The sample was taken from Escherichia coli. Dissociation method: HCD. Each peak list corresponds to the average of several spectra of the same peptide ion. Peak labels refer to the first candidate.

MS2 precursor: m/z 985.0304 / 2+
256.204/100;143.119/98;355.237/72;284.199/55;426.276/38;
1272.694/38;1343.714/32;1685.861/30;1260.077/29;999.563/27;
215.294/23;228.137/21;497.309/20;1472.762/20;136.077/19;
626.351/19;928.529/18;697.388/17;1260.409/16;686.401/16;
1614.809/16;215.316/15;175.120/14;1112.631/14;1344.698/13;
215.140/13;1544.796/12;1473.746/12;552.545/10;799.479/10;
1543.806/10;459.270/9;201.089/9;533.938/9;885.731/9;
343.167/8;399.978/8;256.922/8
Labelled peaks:
* 256.204 = a2+
* 143.119 = a1+
* 355.237 = b3+
* 284.199 = b2+
* 426.276 = b4+
* 1272.694 = y11+
* 1343.714 = y12+
* 1685.861 = y16+
* 999.563 = y9+
* 228.137 = int. LN
* 497.309 = b5+
* 1472.762 = y13+
* 626.351 = b6+
* 928.529 = y8+
* 697.388 = b7+
* 686.401 = y6+
* 1614.809 = y15+
* 175.120 = y1+
* 1112.631 = y10+
* 1344.698 = y12+ isotope
* 1544.796 = y14+ isotope
* 1473.746 = y13+ isotope
* 799.479 = y7+
* 1543.806 = y14+
* 459.270 = y4+
* 201.089 = int. AE
* 343.167 = int. AAAE
Candidates:
  [Carbamidomethyl]-LIAAAEAC[Carbamidomethyl]IAELNLNAVR 99%
Calculated monoisotopic mass: 1968.0462 Da
Protein: 5'-methylthioadenosine/S-adenosylhomocysteine nucleosidase (mtnN, P0AF12)
Location: 125-142
Organism: Escherichia coli